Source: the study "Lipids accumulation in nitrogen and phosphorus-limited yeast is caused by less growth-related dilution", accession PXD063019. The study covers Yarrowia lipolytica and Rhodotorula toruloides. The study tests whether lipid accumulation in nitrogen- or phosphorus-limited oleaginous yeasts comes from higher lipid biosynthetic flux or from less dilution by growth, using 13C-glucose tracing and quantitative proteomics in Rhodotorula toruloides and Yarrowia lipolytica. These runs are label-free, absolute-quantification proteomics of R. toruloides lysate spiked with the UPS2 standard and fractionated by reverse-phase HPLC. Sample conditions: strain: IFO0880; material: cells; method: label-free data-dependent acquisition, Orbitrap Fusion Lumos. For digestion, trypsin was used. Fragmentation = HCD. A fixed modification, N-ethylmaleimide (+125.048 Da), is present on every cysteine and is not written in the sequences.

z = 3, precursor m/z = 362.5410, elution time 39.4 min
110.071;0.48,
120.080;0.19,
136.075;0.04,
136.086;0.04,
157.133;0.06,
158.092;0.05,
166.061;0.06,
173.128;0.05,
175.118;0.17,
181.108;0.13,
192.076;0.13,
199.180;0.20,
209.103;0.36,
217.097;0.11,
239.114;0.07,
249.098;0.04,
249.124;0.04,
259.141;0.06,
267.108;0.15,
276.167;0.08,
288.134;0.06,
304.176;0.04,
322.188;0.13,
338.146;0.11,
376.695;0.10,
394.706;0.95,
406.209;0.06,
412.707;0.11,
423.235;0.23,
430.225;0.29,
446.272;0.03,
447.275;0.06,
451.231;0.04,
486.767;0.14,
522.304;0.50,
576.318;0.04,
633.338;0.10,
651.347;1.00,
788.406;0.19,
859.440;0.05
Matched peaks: 175.118 y1, 276.167 y2, 423.235 y3, 522.304 y4, 651.347 y5, 788.406 y6, 394.706 y6 2+, 859.440 y7, 430.225 y7 2+, 486.767 y8 2+, 158.092 y1-NH3, 259.141 y2-NH3, 406.209 y3-NH3, 633.338 y5-H2O, 199.180 a2, 181.108 AH-CO internal, 209.103 AH internal, 239.114 HE-CO internal, 249.098 HE-H2O internal, 249.124 FT internal, 267.108 HE internal, 322.188 LAH internal, 338.146 AHE internal, 451.231 LAHE internal, 110.071 Imm-H, 120.080 Imm-F
Candidate peptides: {"LLAHEVFTR": "confident"}
Mods: none; Elemental formula: C50H80N14O13; Theoretical neutral mass: 1084.6029 Da; Matched intensity: 86%; Cleavages seen: 8 of 8; Measured neutral mass: 1084.601 Da